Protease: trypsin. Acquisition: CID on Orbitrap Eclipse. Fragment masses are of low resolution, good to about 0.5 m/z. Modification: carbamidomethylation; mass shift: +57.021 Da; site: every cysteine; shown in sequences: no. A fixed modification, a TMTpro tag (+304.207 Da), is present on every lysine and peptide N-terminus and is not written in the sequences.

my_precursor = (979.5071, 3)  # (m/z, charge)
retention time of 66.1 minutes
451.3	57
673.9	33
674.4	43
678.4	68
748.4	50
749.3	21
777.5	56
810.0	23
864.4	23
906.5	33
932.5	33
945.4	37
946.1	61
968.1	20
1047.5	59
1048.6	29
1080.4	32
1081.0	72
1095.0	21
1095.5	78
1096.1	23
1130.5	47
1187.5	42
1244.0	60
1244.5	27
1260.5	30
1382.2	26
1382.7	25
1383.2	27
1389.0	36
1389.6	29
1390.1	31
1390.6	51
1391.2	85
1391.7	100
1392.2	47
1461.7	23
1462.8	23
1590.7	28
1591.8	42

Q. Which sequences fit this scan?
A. INTDAIDNSAGVDTSDHEVNIK (very strong)

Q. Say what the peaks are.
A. 451.3 is y1, 673.9 is y9++, 678.4 is y3, 748.4 is b4, 749.3 is b4 M+1, 777.5 is y4, 906.5 is y5, 932.5 is b6, 945.4 is y15++, 1047.5 is b7, 1048.6 is b7 M+1, 1081.0 is b18++, 1095.5 is y18++, 1130.5 is b19++, 1187.5 is b20++, 1244.0 is b21++, 1260.5 is y21++, 1461.7 is y10, 1462.8 is y10 M+1, 1590.7 is b13

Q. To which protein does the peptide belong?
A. NAD-glutamate dehydrogenase (J4032_31900, A0ABY3WY78), residues 1204 to 1225; number of other genes with the same peptide: 1.

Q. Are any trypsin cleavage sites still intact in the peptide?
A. Missed cleavages: none.

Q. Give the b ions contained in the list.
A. b4, b6, b7, b13, b18, b19, b20 and b21.